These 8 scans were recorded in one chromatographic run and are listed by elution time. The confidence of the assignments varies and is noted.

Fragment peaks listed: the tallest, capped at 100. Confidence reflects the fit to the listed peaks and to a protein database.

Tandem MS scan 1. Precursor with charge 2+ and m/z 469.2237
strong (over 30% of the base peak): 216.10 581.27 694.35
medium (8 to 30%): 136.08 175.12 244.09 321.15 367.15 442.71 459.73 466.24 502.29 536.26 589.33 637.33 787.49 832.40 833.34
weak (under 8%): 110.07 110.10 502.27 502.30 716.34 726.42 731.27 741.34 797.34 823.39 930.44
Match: NEIDQYR - 90%
Modifications: none
Formula: C39H60N12O15
Matched intensity: 58%
Protein: Protein CROWDED NUCLEI 1 isoform X2 (LOC101490789, A0A1S2Z3I6)
Assignments: y(1) = 175.12, y(3) = 466.24, y(4) = 581.27, y(5) = 694.35, y(6) = 823.39, b(2) = 244.09, y(2)-NH3 = 321.15, a(2) = 216.10, imm Y = 136.08

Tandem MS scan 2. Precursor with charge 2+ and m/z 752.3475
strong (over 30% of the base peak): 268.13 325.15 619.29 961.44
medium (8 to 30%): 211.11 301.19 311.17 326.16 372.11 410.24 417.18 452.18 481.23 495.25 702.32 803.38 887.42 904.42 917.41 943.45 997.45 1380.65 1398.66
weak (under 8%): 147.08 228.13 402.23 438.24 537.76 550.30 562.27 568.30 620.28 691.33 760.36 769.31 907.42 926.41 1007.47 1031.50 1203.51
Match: unidentified

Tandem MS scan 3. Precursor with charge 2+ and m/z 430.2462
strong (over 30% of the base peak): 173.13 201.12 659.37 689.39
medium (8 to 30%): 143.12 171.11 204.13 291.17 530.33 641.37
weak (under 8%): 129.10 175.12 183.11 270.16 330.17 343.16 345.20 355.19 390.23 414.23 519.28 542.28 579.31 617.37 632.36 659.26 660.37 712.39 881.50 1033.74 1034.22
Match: GLGLEVSGK - 95%
Modifications: none
Formula: C37H66N10O13
Matched intensity: 31%
Protein: RuvB-like helicase (LOC101488434, Q9M3Z6)
Assignments: y(2) = 204.13, y(3) = 291.17, y(4) = 390.23, y(5) = 519.28, y(6) = 632.36, y(7) = 689.39, b(2) = 171.11, a(2) = 143.12

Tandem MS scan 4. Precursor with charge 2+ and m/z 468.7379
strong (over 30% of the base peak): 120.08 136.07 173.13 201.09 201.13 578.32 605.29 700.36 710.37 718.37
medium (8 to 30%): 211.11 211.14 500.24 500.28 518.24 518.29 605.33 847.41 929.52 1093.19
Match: LSELGFAEA - 55% or something else - 45%
Assignments: b(2) = 201.13, b(5) = 500.28, b(7) = 718.37, b(8) = 847.41, y(2)-H2O = 201.09, b(7)-H2O = 700.36, a(2) = 173.13, imm F = 120.08

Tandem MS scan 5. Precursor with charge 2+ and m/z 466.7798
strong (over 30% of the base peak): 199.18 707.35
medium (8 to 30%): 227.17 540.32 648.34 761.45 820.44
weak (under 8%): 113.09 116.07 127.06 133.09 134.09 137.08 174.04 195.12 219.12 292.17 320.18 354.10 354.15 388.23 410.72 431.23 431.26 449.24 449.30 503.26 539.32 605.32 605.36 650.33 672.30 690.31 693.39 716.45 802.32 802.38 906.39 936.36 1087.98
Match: none found

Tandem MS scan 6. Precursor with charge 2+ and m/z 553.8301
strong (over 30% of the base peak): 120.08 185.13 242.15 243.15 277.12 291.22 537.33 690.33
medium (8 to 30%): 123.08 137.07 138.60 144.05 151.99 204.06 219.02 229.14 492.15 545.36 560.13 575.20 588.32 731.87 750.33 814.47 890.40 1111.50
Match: none found

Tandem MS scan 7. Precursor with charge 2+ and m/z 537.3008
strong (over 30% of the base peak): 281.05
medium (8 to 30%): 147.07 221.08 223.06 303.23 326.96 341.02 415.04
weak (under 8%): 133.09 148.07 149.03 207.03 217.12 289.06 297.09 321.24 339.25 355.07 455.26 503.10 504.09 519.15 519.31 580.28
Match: none found

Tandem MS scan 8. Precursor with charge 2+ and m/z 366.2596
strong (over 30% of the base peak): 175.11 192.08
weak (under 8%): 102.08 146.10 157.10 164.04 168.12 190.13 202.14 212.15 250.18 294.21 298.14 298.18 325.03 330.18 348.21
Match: not identified

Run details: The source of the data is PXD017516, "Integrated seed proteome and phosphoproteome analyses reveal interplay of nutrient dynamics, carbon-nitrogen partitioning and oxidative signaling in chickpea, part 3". The sample was taken from Cicer arietinum. Phenol extraction with methanolic ammonium acetate precipitation, TFE-based in-solution trypsin digestion, TiO2 phosphopeptide enrichment; LC-MS/MS on TripleTOF 6600. Enzyme used for proteolysis: trypsin. Instrument: TripleTOF 6600.